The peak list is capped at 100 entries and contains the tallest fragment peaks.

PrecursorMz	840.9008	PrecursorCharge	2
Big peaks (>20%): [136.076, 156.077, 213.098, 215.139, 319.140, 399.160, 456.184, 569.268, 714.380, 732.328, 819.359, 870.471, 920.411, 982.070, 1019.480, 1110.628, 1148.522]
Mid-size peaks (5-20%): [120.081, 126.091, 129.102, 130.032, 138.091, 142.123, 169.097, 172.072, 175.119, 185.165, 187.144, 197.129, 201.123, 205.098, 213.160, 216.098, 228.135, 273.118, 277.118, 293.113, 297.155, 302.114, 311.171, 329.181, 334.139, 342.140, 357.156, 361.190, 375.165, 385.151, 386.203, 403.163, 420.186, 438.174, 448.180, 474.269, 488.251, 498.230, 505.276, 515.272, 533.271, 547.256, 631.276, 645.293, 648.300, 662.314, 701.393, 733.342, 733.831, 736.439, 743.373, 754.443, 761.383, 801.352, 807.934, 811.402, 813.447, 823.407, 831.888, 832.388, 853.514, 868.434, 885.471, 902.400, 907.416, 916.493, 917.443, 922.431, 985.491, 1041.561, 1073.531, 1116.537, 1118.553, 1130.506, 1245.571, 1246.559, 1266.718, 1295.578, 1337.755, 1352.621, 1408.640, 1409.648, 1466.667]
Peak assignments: 156.077 y1, 213.098 y2, 342.140 y3, 399.160 y4, 456.184 y5, 569.268 y6, 732.328 y7, 819.359 y8, 920.411 y9, 1019.480 y10, 1148.522 y11, 648.300 y12^2, 1352.621 y13, 1466.667 y14, 733.831 y14^2, 215.139 b2, 329.181 b3, 386.203 b4, 533.271 b5, 662.314 b6, 761.383 b7, 438.174 y5-18, 801.352 y8-18, 902.400 y9-18, 1130.506 y11-18, 197.129 b2-18, 311.171 b3-18, 645.293 b6-17, 743.373 b7-18, 187.144 a2, 505.276 a5, 831.888 parent-18^2, 832.388 parent-17^2, 172.072 NG internal, 201.123 VT internal, 205.098 GF internal, 216.098 TN internal, 228.135 IGG internal, 273.118 TNG internal, 277.118 FE internal, 319.140 NGF internal, 334.139 GFE internal, 420.186 TNGF internal, 448.180 NGFE internal, 120.081 imm F, 136.076 imm Y
Shortlist:
  LTNGFEVTSYIGGEGH - confident, 99%
Molecular formula: C74H109N19O26
Theoretical neutral mass: 1679.7791 Da
Matched intensity: 60%
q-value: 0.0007
Neutral mass: 1679.787 Da
Termini: one end was not made by the enzyme
Order not shown by the fragments: L1-T2

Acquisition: Conditions of this sample: method: data-dependent acquisition. The protease used was trypsin. Fragmentation mode: HCD.